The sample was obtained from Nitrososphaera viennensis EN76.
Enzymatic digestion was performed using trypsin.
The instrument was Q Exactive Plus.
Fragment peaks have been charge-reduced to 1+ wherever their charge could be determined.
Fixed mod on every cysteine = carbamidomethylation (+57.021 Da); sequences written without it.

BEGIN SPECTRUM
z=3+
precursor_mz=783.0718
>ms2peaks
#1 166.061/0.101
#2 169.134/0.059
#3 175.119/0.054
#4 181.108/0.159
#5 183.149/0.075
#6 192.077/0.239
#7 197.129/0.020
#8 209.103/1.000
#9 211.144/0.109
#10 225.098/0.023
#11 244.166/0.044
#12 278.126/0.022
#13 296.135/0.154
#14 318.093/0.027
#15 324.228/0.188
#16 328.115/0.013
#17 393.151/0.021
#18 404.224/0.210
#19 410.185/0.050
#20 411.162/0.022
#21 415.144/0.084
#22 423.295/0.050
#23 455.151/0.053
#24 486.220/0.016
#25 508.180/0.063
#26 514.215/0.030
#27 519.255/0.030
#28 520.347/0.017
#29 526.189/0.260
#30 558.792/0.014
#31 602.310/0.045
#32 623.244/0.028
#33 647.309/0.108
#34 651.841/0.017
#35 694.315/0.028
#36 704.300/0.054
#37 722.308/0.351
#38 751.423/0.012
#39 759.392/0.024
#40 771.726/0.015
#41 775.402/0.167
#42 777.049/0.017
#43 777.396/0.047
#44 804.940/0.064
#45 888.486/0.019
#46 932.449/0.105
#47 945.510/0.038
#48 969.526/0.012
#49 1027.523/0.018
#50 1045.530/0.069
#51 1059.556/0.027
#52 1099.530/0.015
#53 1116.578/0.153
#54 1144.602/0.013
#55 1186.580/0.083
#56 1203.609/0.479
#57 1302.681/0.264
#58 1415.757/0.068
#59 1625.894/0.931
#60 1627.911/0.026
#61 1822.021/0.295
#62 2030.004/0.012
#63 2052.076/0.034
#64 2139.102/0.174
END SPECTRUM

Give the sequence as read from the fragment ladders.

Neutral precursor mass: 2346.194 Da, from m/z 783.0718 at charge 3+.

For the y series, read from the C-terminus and start from water plus a proton (19.018):
y1 175.119: +156.101 = R
y? 404.224: +229.105 = a gap consistent with Q + T
y? 519.255: +115.031 = D
y? 647.309: +128.054 = Q
y? 775.402: +128.093 = K
y? 888.486: +113.084 = L/I
y? 945.510: +57.024 = G
y? 1059.556: +114.046 = N
y? 1116.578: +57.022 = G
y? 1203.609: +87.031 = S
y? 1302.681: +99.072 = V
y? 1415.757: +113.076 = L/I
y? 1625.894: +210.137 = a gap consistent with L/I + P
y? 1822.021: +196.127 = a gap consistent with P + V
y? 2052.076: +230.055 = maybe D + D
y? 2139.102: +87.026 = S
From the final y ion to the whole peptide (MH+): 208.10 = a gap consistent with A + H

b series | from N-terminus | start H+ (1.007):
b2 209.103: +208.096 = a gap consistent with A + H
b3 296.135: +87.032 = S
b4 411.162: +115.027 = D
b5 526.189: +115.027 = D
b6 623.244: +97.055 = P
b7 722.308: +99.064 = V
b9 932.449: +210.141 = a gap consistent with L/I + P
b10 1045.530: +113.081 = L/I
b11 1144.602: +99.072 = V

From these steps alone: (208.096 Da)SDDPV(210.141 Da)LVSGNGLKQD(229.105 Da)R. Read L as L or I.

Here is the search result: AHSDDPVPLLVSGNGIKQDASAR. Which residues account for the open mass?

208.096 = AH (calculated 208.096)
210.141 = PL (calculated 210.137)
229.105 = ASA (calculated 229.106)
The peptide's calculated mass is 2346.193 Da.

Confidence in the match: 0.99
Peak labels: 169.134 is int(PV-CO); 175.119 is y1+; 181.108 is a2+; 183.149 is int(PL-CO); 197.129 is int(PV); 209.103 is b2+; 211.144 is int(PL); 225.098 is int(HS); 278.126 is b3-H2O+; 296.135 is b3+; 318.093 is int(SDD); 324.228 is int(PLL); 328.115 is int(DDP); 393.151 is b4-H2O+; 404.224 is y4+; 410.185 is b8++; 411.162 is b4+; 415.144 is int(SDDP); 423.295 is int(VPLL); 455.151 is int(HSDD); 508.180 is b5-H2O+; 519.255 is y5+; 520.347 is int(PVPLL); 526.189 is b5+; 558.792 is y11++; 602.310 is y12++; 623.244 is b6+; 647.309 is y6+; 651.841 is y13++; 694.315 is a7+; 704.300 is b7-H2O+; 722.308 is b7+; 759.392 is y22+++; 775.402 is y7+; 777.396 is p-NH3+++; 804.940 is y16-NH3++; 888.486 is y8+; 932.449 is b9+; 945.510 is y9+; 1027.523 is b10-H2O+; 1045.530 is b10+; 1059.556 is y10+; 1116.578 is y11+; 1144.602 is b11+; 1186.580 is y12-NH3+; 1203.609 is y12+; 1302.681 is y13+; 1415.757 is y14+; 1625.894 is y16+; 1822.021 is y18+; 2052.076 is y20+; 2139.102 is y21+